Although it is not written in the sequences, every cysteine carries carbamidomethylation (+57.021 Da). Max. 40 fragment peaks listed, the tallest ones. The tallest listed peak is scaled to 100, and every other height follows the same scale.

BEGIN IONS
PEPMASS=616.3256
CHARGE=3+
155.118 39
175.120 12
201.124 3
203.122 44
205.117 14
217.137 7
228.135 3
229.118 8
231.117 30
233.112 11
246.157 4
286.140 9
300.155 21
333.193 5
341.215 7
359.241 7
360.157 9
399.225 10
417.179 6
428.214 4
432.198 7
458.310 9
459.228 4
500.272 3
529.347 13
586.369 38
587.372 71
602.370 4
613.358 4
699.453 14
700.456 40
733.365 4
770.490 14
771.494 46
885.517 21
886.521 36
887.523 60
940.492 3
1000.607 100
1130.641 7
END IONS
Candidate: KEEILMGSDELAVVWK, probability 0.90
Chemical formula: C83H135N19O26S; Explained intensity: 2%; Bond coverage: 4 of 15; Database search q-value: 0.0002; Protein match: Transcription termination factor Rho (rho, A0ABY3YY75); Taxon: Streptomyces rimosus; Observed mass: 1845.955 Da; Order taken from the database: K1-I4, M6-L11, A12-V14, W15-K16
Fragment annotation: 333.19 [y2]; 500.27 [b4]; 602.37 [y5]; 613.36 [b5]

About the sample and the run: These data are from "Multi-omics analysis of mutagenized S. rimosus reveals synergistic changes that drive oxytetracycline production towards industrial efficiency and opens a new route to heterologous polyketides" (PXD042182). In terms of species, the sample is from Streptomyces rimosus subsp. rimosus. Conditions of this sample: material: cells. Enzyme: trypsin. Instrument: Q Exactive HF. Charge deconvolution was applied to those fragments whose charge was readable.